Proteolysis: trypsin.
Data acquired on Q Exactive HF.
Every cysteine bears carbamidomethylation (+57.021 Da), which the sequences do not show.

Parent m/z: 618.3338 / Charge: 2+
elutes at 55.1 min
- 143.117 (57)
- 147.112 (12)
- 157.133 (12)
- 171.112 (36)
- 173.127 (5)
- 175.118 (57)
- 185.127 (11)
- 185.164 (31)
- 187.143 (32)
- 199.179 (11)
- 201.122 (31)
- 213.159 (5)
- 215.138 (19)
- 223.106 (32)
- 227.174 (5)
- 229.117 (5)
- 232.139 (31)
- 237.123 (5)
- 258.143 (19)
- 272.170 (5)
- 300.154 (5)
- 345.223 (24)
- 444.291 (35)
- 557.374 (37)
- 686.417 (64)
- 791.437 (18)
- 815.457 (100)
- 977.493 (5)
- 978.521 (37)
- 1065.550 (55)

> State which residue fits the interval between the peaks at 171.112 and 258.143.
That is a gap of 87.031, so it matches serine (S) (residue mass 87.032).

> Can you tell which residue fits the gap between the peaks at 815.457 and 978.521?
Spacing 163.064 -> tyrosine (Y), residue mass 163.063.

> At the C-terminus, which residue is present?
Arginine, written R.

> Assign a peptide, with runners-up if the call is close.
1) GLSYEEIVLGR	99%

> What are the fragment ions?
- 143.117: a2
- 171.112: b2
- 173.127: int. LS-CO
- 175.118: y1
- 185.164: int. IV-CO
- 201.122: int. LS
- 213.159: int. IV
- 232.139: y2
- 258.143: b3
- 345.223: y3
- 444.291: y4
- 557.374: y5
- 686.417: y6
- 815.457: y7
- 978.521: y8
- 1065.550: y9

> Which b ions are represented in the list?
b2 and b3.

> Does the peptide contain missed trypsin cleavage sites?
None.

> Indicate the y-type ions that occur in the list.
y1, y2, y3, y4, y5, y6, y7, y8 and y9.

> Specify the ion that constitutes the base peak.
m/z 815.457 corresponds to y7, i.e. the last 7 residues (EEIVLGR), charge 1+.